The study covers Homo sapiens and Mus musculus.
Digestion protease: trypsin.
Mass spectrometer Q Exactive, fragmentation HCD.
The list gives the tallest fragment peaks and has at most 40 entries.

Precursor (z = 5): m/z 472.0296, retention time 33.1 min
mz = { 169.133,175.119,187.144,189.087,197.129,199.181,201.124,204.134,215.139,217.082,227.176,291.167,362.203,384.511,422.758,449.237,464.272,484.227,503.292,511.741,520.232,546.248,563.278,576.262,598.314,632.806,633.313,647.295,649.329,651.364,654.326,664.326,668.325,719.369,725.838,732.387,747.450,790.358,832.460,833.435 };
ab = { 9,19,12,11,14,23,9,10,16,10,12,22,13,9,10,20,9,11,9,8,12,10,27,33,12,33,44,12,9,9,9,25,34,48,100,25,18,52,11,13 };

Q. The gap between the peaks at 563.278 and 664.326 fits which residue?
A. The residue mass of threonine (T) is 101.048, which matches the gap of 101.048.

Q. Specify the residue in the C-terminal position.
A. Lysine, written K.

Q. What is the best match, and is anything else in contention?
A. RHAEQERDELADEITNSASGK (0.99)

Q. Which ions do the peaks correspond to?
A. b12^2 (725.838) | b13^2 (790.358) | b10^2 M+1 (633.313) | b11^2 (668.325) | b10^2 (632.806) | b9^2 (576.262) | y6 (563.278) | y7 (664.326) | y3 (291.167) | y5 (449.237) | int IT (215.139) | int IT-H2O (197.129) | y4 (362.203) | int IT-CO (187.144) | y7-NH3 (647.295) | b12^3 (484.227) | y2 (204.134) | y6-NH3 (546.248) | b9^3 (384.511) | b8^2 (511.741)

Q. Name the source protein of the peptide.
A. Myosin-10 (MYH10, P35580, Homo sapiens), residues 1704 to 1724.

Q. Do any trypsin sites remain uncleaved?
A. 2 missed: after R1 and R7.

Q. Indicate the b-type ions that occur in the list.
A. b8, b9, b10, b11, b12 and b13.